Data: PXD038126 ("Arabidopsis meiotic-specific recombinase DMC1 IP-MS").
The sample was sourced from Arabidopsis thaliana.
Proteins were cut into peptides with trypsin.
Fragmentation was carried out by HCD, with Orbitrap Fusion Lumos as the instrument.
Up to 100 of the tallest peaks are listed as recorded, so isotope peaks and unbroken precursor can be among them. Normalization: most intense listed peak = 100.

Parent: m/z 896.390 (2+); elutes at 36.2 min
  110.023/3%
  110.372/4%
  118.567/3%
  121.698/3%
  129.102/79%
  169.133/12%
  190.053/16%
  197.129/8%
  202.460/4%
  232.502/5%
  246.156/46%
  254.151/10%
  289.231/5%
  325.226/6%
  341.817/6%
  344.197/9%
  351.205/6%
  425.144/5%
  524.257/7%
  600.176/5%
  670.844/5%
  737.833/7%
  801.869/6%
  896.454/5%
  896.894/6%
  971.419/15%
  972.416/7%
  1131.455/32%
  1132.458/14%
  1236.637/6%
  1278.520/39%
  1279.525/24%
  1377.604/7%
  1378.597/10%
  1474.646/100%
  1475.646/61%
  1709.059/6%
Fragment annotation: 246.156 y2, 971.419 y8, 1131.455 y9, 1278.520 y10, 1377.604 y11, 1474.646 y12, 737.833 y12 2+, 801.869 y13 2+, 190.053 b1, 254.151 b2-CH4SO, 351.205 b3-CH4SO, 169.133 internal PV-CO, 197.129 internal PV, 325.226 internal KPV, 344.197 internal PVF, 972.416 y8 M+1, 1132.458 y9 M+1, 1279.525 y10 M+1, 1378.597 y11 M+1, 1475.646 y12 M+1
Call: [+42.0106]-M[+15.9949]KPVFC[+57.0215]GNFEYDAR (secure, 99%)
Modifications: acetylation on the N-terminus, oxidation on M1 and carbamidomethylation on C6
Chemical formula: C79H114N20O24S2
Matched intensity: 74%
Bonds covered: 7 of 13
Observed mass: 1790.765 Da